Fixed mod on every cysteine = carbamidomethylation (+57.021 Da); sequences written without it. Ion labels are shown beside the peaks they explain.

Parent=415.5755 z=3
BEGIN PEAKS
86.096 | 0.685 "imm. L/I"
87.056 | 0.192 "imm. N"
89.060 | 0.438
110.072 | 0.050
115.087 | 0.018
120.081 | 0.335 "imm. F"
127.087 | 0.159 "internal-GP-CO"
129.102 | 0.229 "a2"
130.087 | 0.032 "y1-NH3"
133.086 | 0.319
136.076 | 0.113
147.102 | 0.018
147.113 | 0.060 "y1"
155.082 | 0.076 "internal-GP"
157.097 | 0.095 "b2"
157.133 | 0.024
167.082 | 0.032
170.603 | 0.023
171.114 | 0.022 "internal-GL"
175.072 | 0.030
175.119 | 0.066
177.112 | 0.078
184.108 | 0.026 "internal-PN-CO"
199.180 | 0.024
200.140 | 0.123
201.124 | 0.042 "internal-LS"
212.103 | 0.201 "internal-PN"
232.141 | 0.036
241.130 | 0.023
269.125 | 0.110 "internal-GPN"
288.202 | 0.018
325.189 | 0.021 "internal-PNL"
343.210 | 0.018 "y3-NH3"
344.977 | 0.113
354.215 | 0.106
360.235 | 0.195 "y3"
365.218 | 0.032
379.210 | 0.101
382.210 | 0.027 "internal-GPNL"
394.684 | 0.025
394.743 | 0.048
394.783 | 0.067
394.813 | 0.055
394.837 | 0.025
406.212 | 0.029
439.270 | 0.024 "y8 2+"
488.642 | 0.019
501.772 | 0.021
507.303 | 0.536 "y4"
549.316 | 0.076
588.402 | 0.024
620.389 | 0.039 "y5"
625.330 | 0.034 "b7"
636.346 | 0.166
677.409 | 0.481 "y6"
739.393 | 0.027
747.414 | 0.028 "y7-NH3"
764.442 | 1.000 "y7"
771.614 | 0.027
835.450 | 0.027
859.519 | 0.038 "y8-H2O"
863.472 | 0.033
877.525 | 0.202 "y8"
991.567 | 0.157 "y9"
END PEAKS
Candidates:
1. VGPNLSGLFGRK 0.99
Modifications: none
Calculated monoisotopic mass: 1243.7037 Da
Intensity explained: 67%
Bond coverage: 9 of 11
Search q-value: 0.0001

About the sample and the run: The sample analysed here came from Schistosoma mansoni. Sample details: material: esophageal fragment; time: adult, 45 days after mouse infection. Proteolytic enzyme: trypsin.